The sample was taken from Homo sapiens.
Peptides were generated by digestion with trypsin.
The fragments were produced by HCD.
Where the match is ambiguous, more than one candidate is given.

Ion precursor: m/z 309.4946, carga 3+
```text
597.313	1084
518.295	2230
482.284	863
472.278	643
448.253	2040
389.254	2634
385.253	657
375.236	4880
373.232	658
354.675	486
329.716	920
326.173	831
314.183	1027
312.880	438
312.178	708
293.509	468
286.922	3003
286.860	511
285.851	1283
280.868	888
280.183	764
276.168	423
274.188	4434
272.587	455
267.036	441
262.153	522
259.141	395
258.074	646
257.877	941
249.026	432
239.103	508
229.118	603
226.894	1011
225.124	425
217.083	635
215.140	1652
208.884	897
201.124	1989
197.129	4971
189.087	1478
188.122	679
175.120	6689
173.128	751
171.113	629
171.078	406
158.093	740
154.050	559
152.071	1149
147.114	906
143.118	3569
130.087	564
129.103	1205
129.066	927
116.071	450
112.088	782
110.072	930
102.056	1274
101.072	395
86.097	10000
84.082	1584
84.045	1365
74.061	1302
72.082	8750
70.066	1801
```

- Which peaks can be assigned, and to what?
  y1 +R = 175.120, y2 +H = 312.178, y4 +GL = 482.284, y5 +D = 597.313, b2 +LS = 201.124, y1-NH3 = 158.093, y6-H2O 2+ = 354.675, a2 = 173.128, immonium E-H2O = 84.045, immonium L/I = 86.097, immonium E = 102.056, immonium H = 110.072, immonium R-NH3 = 112.088

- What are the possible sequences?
  LSEDGLHR
Estimated probability: 0.98

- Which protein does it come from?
  Transcription factor ETV6 (ETV6, P41212), residues 292 to 299.

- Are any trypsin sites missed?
  It has none.

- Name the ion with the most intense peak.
  The identity of the m/z 86.097 peak is immonium L/I: the immonium ion of leucine or isoleucine.